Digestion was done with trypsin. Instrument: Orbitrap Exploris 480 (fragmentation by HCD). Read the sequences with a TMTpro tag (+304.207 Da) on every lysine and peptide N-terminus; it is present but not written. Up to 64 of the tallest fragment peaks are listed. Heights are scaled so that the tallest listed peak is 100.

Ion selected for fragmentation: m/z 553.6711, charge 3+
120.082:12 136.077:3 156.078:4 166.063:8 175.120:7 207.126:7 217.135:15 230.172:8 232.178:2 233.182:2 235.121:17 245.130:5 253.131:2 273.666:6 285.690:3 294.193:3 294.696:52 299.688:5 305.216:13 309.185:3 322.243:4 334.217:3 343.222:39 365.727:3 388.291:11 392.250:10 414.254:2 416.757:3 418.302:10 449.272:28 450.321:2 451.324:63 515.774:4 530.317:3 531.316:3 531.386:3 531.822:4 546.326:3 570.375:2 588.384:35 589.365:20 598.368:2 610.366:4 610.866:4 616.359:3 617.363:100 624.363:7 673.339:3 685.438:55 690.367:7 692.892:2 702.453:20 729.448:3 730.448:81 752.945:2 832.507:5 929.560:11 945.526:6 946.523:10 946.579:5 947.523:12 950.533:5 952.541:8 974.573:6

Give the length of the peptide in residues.
Peptide length = 10 residues.

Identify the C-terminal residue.
The residue is lysine (K).

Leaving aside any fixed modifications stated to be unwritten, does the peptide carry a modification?
No, none.

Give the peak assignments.
617.36 b4 | 730.45 b5 | 451.32 y1 | 685.44 y3 | 294.70 y2(2+) | 343.22 y3(2+) | 588.38 y2 | 449.27 b2 | 589.37 a4 | 702.45 a5 | 235.12 PH internal | 217.14 PF-CO internal | 305.22 intact tag | 120.08 imm. F | 929.56 y5 | 392.25 b1 | 207.13 PH-CO internal | 974.57 b7 | 832.51 y4 | 946.58 a7 | 245.13 PF internal | 546.33 b3 | 416.76 y4(2+) | 570.38 y2-H2O

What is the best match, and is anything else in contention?
1. SGPALPFPHK (prob. 0.99)

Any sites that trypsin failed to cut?
Missed cleavages: none.

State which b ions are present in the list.
b1, b2, b3, b4, b5 and b7.

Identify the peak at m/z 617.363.
The peak at m/z 617.363 is the ion b4, which here means the first 4 residues (SGPA), charge 1+.